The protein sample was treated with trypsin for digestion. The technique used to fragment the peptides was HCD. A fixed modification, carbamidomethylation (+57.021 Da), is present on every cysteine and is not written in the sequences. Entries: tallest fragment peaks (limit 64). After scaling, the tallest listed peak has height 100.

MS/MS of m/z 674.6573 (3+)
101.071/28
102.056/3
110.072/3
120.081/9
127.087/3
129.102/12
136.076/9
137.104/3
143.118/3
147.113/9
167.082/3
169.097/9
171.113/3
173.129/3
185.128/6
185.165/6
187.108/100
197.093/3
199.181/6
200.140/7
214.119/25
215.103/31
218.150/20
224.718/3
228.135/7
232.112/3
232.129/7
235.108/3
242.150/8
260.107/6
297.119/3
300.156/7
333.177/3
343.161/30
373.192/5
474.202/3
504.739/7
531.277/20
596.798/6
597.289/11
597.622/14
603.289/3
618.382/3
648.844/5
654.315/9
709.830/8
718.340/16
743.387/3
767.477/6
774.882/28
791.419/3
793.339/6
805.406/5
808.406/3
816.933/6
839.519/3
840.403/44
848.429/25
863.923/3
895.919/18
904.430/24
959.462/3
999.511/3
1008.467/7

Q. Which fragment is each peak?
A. 101.07 [imm. Q]; 129.10 [y1-H2O]; 147.11 [y1]; 185.13 [AI internal]; 187.11 [a2]; 197.09 [b2-H2O]; 200.14 [y2-H2O]; 215.10 [b2]; 218.15 [y2]; 228.14 [VQ internal]; 232.11 [QM-CO internal]; 242.15 [LQ internal]; 260.11 [QM internal]; 300.16 [DAI internal]; 333.18 [y3]; 343.16 [b3]; 373.19 [QML internal]; 474.20 [b4]; 504.74 [y9 2+]; 531.28 [y5]; 596.80 [y11 2+]; 603.29 [y16 3+]; 654.32 [y12 2+]; 709.83 [y13-NH3 2+]; 718.34 [y13 2+]; 774.88 [y14 2+]; 793.34 [y7]; 808.41 [y15-CH4SO 2+]; 840.40 [y15 2+]; 895.92 [y16-NH3 2+]; 904.43 [y16 2+]; 1008.47 [y9]

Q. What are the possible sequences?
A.
- DVQMLQDAISKM[+15.9949]DPTDAK | 0.99